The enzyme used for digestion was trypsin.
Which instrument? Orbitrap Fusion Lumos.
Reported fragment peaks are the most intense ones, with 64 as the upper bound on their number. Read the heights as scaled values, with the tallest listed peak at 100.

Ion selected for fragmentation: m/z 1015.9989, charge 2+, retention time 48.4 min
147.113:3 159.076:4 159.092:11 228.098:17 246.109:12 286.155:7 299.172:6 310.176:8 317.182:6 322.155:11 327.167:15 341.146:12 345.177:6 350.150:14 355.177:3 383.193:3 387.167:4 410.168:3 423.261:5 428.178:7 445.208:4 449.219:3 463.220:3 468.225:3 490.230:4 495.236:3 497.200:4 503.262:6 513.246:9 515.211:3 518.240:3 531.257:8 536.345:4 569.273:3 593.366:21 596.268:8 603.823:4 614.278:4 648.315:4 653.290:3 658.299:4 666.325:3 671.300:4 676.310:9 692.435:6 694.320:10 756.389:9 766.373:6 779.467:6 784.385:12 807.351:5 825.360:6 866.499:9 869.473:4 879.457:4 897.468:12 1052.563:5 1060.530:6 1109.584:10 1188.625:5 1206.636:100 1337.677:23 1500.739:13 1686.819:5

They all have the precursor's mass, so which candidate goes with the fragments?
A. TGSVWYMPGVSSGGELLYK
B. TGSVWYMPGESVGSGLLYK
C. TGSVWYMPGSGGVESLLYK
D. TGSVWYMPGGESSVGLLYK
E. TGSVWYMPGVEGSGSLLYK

Final answer: D, TGSVWYMPGGESSVGLLYK.

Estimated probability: 99%
Assignments:
147.113 y1+
310.176 y2+
423.261 y3+
536.345 y4+
593.366 y5+
692.435 y6+
779.467 y7+
866.499 y8+
1052.563 y10+
1109.584 y11+
1206.636 y12+
603.823 y12++
1337.677 y13+
1500.739 y14+
1686.819 y15+
159.076 b2+
246.109 b3+
345.177 b4+
531.257 b5+
694.320 b6+
825.360 b7+
1188.625 y12-H2O+
228.098 b3-H2O+
327.167 b4-H2O+
513.246 b5-H2O+
676.310 b6-H2O+
807.351 b7-H2O+
317.182 a4+
503.262 a5+
666.325 a6+
286.155 internal VW
322.155 internal WY-CO
341.146 internal PGGE
350.150 internal WY
428.178 internal PGGES
449.219 internal VWY
515.211 internal PGGESS
159.092 imm. W